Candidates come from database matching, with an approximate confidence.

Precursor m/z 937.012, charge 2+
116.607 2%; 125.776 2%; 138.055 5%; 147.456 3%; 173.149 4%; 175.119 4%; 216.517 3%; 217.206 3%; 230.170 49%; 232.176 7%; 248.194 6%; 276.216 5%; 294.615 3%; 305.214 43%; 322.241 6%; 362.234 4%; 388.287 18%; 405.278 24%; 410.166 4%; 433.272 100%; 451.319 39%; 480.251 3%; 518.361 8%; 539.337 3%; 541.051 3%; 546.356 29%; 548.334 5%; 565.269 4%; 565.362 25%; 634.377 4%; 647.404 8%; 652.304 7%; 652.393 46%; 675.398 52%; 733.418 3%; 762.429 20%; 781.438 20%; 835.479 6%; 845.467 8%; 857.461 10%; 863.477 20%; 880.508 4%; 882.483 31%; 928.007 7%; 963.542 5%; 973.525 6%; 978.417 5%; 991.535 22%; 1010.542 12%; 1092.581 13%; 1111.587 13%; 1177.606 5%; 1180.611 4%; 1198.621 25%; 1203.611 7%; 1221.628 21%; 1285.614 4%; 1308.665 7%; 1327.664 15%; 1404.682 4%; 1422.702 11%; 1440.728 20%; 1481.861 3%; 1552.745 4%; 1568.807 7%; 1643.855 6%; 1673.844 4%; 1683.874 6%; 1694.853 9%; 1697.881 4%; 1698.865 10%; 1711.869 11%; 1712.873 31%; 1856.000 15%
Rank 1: (tmtpro)-QLESTQTESNK(tmtpro) (0.99)
Elemental formula: C66[13C]14H135N17[15N]4O29; Theoretical neutral mass: 1872.0086 Da; Bond coverage: 10 of 10; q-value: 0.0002; Protein match: Kinesin-1 heavy chain (Kif5b, Q61768); Taxon: Mus musculus; Measured neutral mass: 1872.009 Da
Ions assigned:
433.272	b1
675.398	b3
652.393	y3
305.214	whole tag
451.319	y1
882.483	y5
546.356	b2
565.362	y2
1198.621	y8
405.278	a1
991.535	b6
1221.628	b8
762.429	b4
781.438	y4
863.477	b5
1327.664	y9
1092.581	b7
1111.587	y7
1010.542	y6
1422.702	b10
518.361	a2
647.404	a3
845.467	b5-H2O
1203.611	b8-H2O
928.007	precursor-H2O²⁺
1308.665	b9
973.525	b6-H2O
835.479	a5
548.334	y2-NH3
963.542	a6
1404.682	b10-H2O
1180.611	y8-H2O
634.377	y3-H2O

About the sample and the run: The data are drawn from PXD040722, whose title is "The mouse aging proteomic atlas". Sample origin: Mus musculus. Sample conditions: strain: C57BL/6J; genotype: wild type; mixed in run: ages 6, 15, 24 and 30 months. The proteins underwent trypsin digestion. Instrument: Orbitrap Fusion Lumos.